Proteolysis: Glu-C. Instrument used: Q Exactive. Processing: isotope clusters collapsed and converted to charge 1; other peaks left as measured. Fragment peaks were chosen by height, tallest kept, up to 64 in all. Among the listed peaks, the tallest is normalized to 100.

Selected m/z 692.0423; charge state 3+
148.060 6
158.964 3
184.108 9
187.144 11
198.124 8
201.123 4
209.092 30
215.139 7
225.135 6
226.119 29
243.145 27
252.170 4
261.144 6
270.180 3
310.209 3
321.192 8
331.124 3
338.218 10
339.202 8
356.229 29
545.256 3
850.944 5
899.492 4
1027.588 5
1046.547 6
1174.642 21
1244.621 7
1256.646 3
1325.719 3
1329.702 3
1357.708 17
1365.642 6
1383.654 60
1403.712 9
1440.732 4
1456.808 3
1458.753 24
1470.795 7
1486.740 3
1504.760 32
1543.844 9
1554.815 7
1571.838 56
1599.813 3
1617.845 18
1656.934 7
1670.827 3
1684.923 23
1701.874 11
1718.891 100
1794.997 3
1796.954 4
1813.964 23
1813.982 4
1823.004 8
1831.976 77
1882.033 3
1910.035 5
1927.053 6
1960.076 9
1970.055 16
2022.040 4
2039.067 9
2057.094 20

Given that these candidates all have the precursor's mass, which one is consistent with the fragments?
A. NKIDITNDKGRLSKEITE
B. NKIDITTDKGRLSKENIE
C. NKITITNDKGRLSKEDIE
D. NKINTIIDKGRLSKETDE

Choice C (NKITITNDKGRLSKEDIE).

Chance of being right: 99%
Interpreted peaks: {"y1": 148.06, "internal-IT-CO": 187.14, "internal-LS": 201.12, "internal-IT": 215.14, "b2-H2O": 225.14, "b2-NH3": 226.12, "b2": 243.15, "y2": 261.14, "internal-TND": 331.12, "b3-H2O": 338.22, "b3-NH3": 339.20, "b3": 356.23, "y15-H2O^2+": 850.94, "y9": 1046.55, "y10": 1174.64, "y12": 1403.71, "y13-H2O": 1486.74, "y13": 1504.76, "y14": 1617.85, "y15-NH3": 1701.87, "y15": 1718.89, "b16-NH3": 1796.95, "y16-H2O": 1813.96, "b16": 1813.98, "y16": 1831.98, "b17-NH3": 1910.04, "b17": 1927.05, "y17": 1960.08}